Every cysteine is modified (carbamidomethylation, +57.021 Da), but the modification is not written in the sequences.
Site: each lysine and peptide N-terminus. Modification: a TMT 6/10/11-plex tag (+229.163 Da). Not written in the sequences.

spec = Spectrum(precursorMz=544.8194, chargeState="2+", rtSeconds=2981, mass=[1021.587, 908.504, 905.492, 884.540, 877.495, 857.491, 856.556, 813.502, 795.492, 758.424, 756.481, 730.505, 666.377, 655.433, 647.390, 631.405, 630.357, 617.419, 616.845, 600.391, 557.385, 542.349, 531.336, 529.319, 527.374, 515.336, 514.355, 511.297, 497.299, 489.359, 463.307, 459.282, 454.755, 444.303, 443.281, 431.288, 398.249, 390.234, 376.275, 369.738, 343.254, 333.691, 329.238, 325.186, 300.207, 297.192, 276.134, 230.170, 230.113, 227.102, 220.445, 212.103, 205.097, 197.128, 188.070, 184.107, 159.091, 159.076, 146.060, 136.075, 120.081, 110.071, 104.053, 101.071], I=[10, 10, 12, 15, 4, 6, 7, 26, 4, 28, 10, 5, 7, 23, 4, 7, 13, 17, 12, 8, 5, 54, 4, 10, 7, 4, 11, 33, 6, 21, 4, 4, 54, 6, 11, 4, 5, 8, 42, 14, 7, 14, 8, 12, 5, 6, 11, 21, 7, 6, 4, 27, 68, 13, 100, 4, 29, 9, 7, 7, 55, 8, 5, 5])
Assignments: 205.097 y1 +W; 276.134 y2 +A; 329.238 b1 +V; 443.281 b2 +N; 542.349 b3 +V; 655.433 b4 +I; 756.481 b5 +T; 813.502 b6 +G; 884.540 b7 +A; 795.492 b6-H2O; 514.355 a3; 212.103 internal TGA-H2O; 230.113 internal TGA; 159.091 immonium W; 230.170 cleaved tag
Suggested sequence: VNVITGAW 0.99
PTMs: only the fixed ones
Elemental formula: C48[13C]4H82N11[15N]O13
Precursor error: +1.3 ppm
Share of listed intensity explained: 34%
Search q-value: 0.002
Neutral mass: 1087.624 Da
Cleavage: one end was not made by the enzyme

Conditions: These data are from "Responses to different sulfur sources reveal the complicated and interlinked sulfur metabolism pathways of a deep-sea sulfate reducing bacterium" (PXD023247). organism=Oceanidesulfovibrio marinus. Sample conditions: run type: fraction series; strain: CS1; material: cells. Enzyme: trypsin. Fragmentation: HCD; instrument: Q Exactive Plus.